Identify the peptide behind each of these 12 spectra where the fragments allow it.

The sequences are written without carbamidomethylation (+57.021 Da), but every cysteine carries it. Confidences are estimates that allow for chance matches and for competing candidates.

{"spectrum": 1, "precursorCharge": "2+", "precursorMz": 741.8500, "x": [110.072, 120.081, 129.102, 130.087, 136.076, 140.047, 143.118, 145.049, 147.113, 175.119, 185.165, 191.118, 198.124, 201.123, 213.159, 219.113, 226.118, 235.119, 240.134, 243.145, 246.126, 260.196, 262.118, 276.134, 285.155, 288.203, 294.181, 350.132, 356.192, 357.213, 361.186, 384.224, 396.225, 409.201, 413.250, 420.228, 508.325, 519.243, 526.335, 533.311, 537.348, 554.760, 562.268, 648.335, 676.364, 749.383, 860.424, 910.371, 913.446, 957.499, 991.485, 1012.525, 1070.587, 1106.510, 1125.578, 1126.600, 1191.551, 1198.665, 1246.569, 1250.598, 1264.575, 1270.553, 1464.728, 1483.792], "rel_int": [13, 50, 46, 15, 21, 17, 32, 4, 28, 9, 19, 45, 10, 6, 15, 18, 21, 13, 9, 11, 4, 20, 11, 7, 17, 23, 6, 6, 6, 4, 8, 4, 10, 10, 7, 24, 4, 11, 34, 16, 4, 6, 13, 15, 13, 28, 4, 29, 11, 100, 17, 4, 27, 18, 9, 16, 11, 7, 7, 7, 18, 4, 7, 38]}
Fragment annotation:
147.113  y1 +K
260.196  y2 +L
420.228  y3 +C
533.311  y4 +I
648.335  y5 +D
749.383  y6 +T
991.485  y8 +NQ
1106.510  y9 +D
1264.575  y11 +GT
219.113  b2 +AF
276.134  b3 +G
129.102  y1-H2O
130.087  y1-NH3
860.424  y7-NH3
1246.569  y11-H2O
191.118  a2
120.081  immonium F
Sequence: AFGTDNQTDICLK
Reliability: 99%
Alternatives: none
Mods: only the fixed ones | Elemental formula: C62H99N17O23S

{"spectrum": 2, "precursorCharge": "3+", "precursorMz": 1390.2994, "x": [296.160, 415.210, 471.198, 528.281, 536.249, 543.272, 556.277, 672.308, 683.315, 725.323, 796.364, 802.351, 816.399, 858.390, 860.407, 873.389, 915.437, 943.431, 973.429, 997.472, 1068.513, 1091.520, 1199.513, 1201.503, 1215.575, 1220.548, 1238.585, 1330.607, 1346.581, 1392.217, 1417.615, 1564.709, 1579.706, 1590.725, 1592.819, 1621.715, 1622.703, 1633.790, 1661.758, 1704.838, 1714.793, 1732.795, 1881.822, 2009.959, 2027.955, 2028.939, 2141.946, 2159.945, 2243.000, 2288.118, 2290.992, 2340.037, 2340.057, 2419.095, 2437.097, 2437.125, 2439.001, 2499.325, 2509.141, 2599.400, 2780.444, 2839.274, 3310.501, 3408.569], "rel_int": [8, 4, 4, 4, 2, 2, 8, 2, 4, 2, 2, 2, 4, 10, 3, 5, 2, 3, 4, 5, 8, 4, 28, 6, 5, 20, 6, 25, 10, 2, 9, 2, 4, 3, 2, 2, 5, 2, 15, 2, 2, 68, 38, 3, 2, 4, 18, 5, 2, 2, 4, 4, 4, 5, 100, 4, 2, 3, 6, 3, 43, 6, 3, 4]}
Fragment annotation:
415.210  y3 +HMK
543.272  y4 +Q
672.308  y5 +E
858.390  y6 +W
973.429  y7 +D
1199.513  y9 +PE
1346.581  y10 +F
1417.615  y11 +A
1564.709  y12 +F
1621.715  y13 +G
1881.822  y15 +PY
2141.946  y17 +PY
2243.000  y18 +T
2340.037  y19 +P
2437.097  y20 +P
2839.274  y24
3408.569  y29
860.407  b8
997.472  b9 +H
1068.513  b10 +A
1215.575  b11 +F
1330.607  b12 +D
1590.725  b14 +PY
1661.758  b15 +A
1732.795  b16 +A
915.437  b17++ +P
2027.955  b19 +PT
802.351  y13-H2O++
2419.095  y20-H2O
1714.793  b16-H2O
2009.959  b19-H2O
296.160  int. PPT
471.198  int. HAFD
536.249  int. PYGFA
556.277  int. PPTPY
683.315  int. PYGFAF
Sequence: GNDEVFVVHAFDPYAAPPTPYPYGFAFPEDWEQHMK
Reliability: 99%
Alternatives: none
Mods: none | Elemental formula: C198H262N44O55S

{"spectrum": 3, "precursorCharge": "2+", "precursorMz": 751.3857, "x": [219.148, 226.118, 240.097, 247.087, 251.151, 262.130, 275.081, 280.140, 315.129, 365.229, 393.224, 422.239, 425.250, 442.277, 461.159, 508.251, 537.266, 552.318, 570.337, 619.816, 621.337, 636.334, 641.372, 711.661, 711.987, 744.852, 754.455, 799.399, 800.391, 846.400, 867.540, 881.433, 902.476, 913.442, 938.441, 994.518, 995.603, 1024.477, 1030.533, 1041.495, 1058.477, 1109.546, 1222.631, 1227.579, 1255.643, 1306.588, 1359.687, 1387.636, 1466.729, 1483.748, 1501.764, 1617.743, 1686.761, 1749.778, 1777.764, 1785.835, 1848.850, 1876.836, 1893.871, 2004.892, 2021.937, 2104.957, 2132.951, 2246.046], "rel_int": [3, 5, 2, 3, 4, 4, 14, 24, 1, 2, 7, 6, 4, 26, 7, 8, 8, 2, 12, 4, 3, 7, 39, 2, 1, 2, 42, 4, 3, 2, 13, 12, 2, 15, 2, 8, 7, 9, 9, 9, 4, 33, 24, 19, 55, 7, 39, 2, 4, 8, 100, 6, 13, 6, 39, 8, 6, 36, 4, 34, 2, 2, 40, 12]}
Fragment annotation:
881.433  y7
994.518  y8 +I
1109.546  y9 +D
1222.631  y10 +L
1359.687  y11 +H
280.140  b3 +AAH
393.224  b4 +L
508.251  b5 +D
621.337  b6 +I
262.130  b3-H2O
365.229  a4
1501.764  parent
Sequence: AAHLDIETFTLDR
Reliability: 90%
Alternatives: none
Mods: none | Elemental formula: C66H104N18O22

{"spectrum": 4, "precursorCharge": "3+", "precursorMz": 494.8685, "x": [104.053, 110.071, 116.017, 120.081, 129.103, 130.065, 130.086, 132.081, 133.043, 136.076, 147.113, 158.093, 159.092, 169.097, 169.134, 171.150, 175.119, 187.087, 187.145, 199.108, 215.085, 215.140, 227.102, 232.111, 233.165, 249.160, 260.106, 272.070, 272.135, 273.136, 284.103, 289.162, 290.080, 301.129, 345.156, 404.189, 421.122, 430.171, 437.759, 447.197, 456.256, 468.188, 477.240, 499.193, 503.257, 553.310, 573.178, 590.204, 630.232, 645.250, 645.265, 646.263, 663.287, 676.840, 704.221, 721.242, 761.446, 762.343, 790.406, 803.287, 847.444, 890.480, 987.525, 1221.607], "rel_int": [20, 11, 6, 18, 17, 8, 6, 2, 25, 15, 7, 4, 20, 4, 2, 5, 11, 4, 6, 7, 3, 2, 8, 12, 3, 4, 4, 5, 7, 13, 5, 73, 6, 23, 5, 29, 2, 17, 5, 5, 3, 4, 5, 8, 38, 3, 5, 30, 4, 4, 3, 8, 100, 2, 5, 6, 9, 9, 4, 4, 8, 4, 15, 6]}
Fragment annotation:
175.119  y1 +R
289.162  y2 +N
404.189  y3 +D
503.257  y4 +V
663.287  y5 +C
447.197  y7++ +MV
301.129  b2 +NW
430.171  b3 +E
590.204  b4 +C
721.242  b5 +M
158.093  y1-NH3
272.135  y2-NH3
646.263  y5-NH3
284.103  b2-NH3
573.178  b4-NH3
704.221  b5-NH3
803.287  b6-NH3
273.136  a2
232.111  int. VC-CO
260.106  int. VC
272.070  int. EC-H2O
290.080  int. EC
421.122  int. ECM
104.053  immonium M
133.043  immonium C(cam)
159.092  immonium W
Sequence: NWECMVCVDNR
Reliability: 99%
Alternatives: none
Mods: only the fixed ones | Elemental formula: C59H91N19O20S3

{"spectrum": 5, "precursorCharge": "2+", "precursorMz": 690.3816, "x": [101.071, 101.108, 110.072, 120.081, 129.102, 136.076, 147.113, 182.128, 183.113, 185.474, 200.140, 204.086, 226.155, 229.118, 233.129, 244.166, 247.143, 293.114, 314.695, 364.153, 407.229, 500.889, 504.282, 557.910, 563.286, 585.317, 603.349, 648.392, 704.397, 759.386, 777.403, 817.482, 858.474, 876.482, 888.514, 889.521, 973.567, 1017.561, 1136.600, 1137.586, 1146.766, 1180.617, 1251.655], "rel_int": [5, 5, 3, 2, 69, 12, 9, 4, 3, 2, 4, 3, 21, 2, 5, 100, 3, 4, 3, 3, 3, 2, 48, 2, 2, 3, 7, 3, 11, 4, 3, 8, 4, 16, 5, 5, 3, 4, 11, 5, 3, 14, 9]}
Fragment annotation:
147.113  y1 +K
244.166  y2 +P
407.229  y3 +Y
504.282  y4 +P
603.349  y5 +V
704.397  y6 +T
817.482  y7 +I
888.514  y8 +A
1017.561  y9 +E
1180.617  y10 +Y
1251.655  y11 +A
200.140  b2 +KA
563.286  b5 +YEA
876.482  b8 +ITV
1136.600  b10 +PY
129.102  y1-H2O
226.155  y2-H2O
182.128  b2-H2O
183.113  b2-NH3
858.474  b8-H2O
101.108  a1
293.114  int. YE
364.153  int. AYE
136.076  immonium Y
889.521  y8 13C
Sequence: KAYEAITVPYPK
Reliability: 99%
Alternatives: none
Mods: none | Elemental formula: C66H102N14O18

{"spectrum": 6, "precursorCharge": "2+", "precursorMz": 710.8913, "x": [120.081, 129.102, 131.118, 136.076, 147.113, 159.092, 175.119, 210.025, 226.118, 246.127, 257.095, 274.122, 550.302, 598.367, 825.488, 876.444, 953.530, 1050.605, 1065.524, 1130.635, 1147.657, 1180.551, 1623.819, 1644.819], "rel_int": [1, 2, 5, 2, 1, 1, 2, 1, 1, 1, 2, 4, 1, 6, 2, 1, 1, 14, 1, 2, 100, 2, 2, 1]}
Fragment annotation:
175.119  y1 +R
598.367  y5
825.488  y7 +NL
1050.605  y9 +PQ
1147.657  y10 +P
274.122  b2 +LC
1130.635  y10-NH3
246.127  a2
226.118  int. PQ
550.302  int. PPQNL
Sequence: LCPPQNLPVINR
Reliability: 90%
Alternatives: none
Mods: only the fixed ones | Elemental formula: C62H105N19O17S

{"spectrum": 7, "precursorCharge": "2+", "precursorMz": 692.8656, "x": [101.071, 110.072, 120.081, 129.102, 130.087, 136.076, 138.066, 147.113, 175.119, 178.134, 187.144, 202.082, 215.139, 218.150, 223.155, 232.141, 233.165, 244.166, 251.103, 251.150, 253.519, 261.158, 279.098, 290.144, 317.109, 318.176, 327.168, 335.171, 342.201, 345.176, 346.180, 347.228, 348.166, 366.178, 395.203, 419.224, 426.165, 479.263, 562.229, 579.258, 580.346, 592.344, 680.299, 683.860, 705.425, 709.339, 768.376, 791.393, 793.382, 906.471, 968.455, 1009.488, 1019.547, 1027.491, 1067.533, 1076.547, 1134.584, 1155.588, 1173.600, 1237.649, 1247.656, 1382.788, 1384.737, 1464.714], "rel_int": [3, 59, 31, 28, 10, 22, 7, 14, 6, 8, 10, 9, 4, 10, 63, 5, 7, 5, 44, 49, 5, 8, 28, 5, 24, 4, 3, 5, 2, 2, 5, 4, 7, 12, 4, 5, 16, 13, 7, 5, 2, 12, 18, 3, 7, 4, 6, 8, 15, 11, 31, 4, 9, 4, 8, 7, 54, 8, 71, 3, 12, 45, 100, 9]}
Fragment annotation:
147.113  y1 +K
261.158  y2 +N
318.176  y3 +G
419.224  y4 +T
579.258  y5 +C
680.299  y6 +T
793.382  y7 +I
906.471  y8 +L
1019.547  y9 +I
1134.584  y10 +D
1247.656  y11 +I
251.150  b2 +HI
366.178  b3 +D
479.263  b4 +I
592.344  b5 +L
705.425  b6 +I
129.102  y1-H2O
130.087  y1-NH3
562.229  y5-NH3
348.166  b3-H2O
223.155  a2
683.860  parent-H2O++
342.201  int. IDI
110.072  immonium H
Sequence: HIDILITCTGNK
Reliability: 99%
Alternatives: none
Mods: only the fixed ones | Elemental formula: C59H101N17O19S

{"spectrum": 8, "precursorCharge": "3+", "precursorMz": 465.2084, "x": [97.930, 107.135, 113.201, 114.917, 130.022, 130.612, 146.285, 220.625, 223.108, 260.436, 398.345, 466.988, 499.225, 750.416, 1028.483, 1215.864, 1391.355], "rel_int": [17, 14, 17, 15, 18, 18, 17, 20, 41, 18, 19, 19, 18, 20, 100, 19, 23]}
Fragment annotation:
1028.483  y9
223.108  a2
Sequence: SYDPNEGRDNAR
Reliability: 60%
Alternatives: none

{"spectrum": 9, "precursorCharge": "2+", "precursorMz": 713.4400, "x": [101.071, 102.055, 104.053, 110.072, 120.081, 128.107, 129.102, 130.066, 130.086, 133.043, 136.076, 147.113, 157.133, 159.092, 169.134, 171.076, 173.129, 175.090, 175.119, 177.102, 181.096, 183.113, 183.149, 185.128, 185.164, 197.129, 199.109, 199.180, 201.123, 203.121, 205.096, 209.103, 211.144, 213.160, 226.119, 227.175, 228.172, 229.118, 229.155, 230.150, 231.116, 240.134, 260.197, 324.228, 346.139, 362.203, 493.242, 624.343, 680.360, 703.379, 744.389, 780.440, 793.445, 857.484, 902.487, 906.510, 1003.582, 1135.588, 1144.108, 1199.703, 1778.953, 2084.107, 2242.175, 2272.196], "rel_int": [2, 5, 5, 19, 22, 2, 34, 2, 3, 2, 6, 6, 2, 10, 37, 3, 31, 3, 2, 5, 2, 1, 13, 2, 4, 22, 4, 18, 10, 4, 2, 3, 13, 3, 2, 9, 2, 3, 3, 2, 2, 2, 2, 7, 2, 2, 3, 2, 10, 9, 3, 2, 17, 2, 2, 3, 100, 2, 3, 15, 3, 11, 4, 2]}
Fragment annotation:
147.113  y1 +K
260.197  y2 +L
680.360  y6
793.445  y7 +I
1003.582  y9 +PI
1199.703  y11 +PV
227.175  b2 +LL
324.228  b3 +P
129.102  y1-H2O
130.086  y1-NH3
199.180  a2
102.055  immonium E
120.081  immonium F
Sequence: LLPVPIIGFSELK
Reliability: 99%
Alternatives: none
Mods: none | Elemental formula: C70H116N14O17

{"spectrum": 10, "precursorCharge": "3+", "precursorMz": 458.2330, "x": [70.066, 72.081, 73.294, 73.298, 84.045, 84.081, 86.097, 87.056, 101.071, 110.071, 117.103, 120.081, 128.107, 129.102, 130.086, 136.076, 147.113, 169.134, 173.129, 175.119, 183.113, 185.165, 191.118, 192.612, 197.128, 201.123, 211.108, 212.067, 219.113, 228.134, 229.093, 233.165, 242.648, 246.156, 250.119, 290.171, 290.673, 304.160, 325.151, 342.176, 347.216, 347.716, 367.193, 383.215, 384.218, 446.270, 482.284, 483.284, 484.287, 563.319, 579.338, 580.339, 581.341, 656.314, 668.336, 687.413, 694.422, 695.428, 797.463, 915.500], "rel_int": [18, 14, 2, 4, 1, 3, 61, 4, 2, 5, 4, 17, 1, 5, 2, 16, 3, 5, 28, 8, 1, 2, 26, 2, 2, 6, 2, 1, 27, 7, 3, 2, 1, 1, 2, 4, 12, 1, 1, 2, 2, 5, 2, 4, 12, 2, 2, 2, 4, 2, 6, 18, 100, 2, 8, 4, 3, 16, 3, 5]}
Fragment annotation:
147.113  y1 +K
668.336  y6
201.123  b2 +SI
129.102  y1-H2O
130.086  y1-NH3
183.113  b2-H2O
173.129  a2
342.176  int. LNN
70.066  immonium P
84.045  immonium E-H2O
84.081  immonium K-NH3
86.097  immonium L/I
87.056  immonium N
110.071  immonium H
136.076  immonium Y
Sequence: SILNNYPTGHEK
Reliability: 90%
Alternatives: none
Mods: none | Elemental formula: C60H93N17O20

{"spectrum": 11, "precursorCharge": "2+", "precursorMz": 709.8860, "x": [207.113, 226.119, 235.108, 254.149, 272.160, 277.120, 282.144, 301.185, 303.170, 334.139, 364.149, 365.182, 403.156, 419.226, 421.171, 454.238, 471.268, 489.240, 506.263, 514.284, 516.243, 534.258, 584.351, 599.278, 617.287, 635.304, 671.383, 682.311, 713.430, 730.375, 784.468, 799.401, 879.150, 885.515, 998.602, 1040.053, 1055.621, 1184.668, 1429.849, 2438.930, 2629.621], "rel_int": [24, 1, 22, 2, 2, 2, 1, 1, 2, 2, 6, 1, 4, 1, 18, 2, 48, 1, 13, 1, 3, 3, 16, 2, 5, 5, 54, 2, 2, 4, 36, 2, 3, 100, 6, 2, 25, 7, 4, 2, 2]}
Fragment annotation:
471.268  y4
584.351  y5 +I
671.383  y6 +S
784.468  y7 +L
885.515  y8 +T
998.602  y9 +I
1055.621  y10 +G
1184.668  y11 +E
235.108  b2 +SF
364.149  b3 +E
421.171  b4 +G
534.258  b5 +I
635.304  b6 +T
454.238  y4-NH3
516.243  b5-H2O
617.287  b6-H2O
730.375  b7-H2O
207.113  a2
506.263  a5
226.119  int. PQ
254.149  int. GIT-H2O
272.160  int. GIT
277.120  int. FE
334.139  int. FEG
Sequence: SFEGITLSIPQAR
Reliability: 99%
Alternatives: none
Mods: none | Elemental formula: C63H103N17O20

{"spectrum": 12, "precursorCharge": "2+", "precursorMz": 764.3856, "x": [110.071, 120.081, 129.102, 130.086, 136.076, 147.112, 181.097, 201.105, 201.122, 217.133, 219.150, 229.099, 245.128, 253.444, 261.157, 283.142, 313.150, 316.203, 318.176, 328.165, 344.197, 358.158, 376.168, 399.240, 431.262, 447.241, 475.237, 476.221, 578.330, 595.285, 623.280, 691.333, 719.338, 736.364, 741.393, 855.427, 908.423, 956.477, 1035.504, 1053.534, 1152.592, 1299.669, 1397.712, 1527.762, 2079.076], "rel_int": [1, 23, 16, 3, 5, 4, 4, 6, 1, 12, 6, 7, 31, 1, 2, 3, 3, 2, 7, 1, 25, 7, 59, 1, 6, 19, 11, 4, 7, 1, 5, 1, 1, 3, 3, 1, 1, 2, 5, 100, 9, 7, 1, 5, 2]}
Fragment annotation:
147.112  y1 +K
261.157  y2 +N
318.176  y3 +G
431.262  y4 +L
578.330  y5 +F
741.393  y6 +Y
855.427  y7 +N
956.477  y8 +T
1053.534  y9 +P
1152.592  y10 +V
1299.669  y11 +F
229.099  b2 +MP
376.168  b3 +F
475.237  b4 +V
129.102  y1-H2O
130.086  y1-NH3
358.158  b3-H2O
201.105  a2
447.241  a4
1527.762  parent
217.133  int. PF-CO
245.128  int. PF
313.150  int. PTN
344.197  int. PFV
623.280  int. PTNYF
736.364  int. PTNYFL
120.081  immonium F
136.076  immonium Y
Sequence: MPFVPTNYFLGNK
Reliability: 99%
Alternatives: none
Mods: none | Elemental formula: C73H106N16O18S

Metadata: Material from Nematostella vectensis was analysed. Digestion: trypsin. Data were collected on Q Exactive. Note that fragments of known charge are reported as if singly charged.